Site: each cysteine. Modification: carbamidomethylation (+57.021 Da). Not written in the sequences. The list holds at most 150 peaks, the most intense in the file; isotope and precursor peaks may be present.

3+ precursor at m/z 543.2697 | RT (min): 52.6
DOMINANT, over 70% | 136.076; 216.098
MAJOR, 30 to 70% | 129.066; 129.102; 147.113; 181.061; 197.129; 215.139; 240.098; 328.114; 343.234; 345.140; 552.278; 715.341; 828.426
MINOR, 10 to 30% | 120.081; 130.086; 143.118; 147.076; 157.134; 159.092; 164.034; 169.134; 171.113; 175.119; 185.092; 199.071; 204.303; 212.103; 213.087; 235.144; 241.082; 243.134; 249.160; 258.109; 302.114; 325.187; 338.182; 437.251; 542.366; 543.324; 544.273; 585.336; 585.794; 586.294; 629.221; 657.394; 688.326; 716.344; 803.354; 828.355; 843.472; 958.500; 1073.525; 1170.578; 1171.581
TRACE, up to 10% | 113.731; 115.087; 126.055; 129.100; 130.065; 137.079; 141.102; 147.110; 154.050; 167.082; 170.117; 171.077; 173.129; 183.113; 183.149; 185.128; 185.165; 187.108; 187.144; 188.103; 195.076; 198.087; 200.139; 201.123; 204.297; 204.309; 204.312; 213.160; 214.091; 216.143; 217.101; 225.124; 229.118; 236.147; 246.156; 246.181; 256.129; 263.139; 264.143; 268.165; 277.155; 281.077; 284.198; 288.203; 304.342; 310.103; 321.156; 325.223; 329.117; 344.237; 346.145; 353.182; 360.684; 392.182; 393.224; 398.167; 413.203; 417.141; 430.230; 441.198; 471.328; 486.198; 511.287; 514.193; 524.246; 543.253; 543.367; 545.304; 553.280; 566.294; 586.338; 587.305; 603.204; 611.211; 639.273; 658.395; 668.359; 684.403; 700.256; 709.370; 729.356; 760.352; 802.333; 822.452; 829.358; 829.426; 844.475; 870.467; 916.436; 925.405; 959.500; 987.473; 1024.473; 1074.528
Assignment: SQEIPDDWDAKPVK
Chance of being right: 0.99
PTMs: none | Formula: C72H110N18O25 | Monoisotopic mass: 1626.7890 Da | Precursor mass error: -1.0 ppm | Explained intensity: 39% | Backbone bonds with an ion: 11 of 13 | Peptide ends: one end was not made by the enzyme | Stretches of unproven order: S1-Q2, D9-A10
Annotated peaks: y1 (147.113), y2 (246.181), y3 (343.234), y4 (471.328), y6 (657.394), y7 (843.472), y8 (958.500), y9 (1073.525), y10 (1170.578), y10(2+) (585.794), b2 (216.098), b3 (345.140), y1-H2O (129.102), y1-NH3 (130.086), y3-H2O (325.223), b2-H2O (198.087), b2-NH3 (199.071), b3-NH3 (328.114), b4-NH3 (441.198), a2 (188.103), int DDW (417.141), int PDDW (514.193), int PDDWD (629.221), int PDDWDA (700.256), imm(W) (159.092), b2 M+1 (217.101), b3-NH3 M+1 (329.117), y3 M+1 (344.237), b3 M+1 (346.145), y10(2+) M+1 (586.294), y6 M+1 (658.395), y7 M+1 (844.475), y8 M+1 (959.500), y9 M+1 (1074.528), y10 M+1 (1171.581)

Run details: Protease: trypsin. The instrument used was Q Exactive.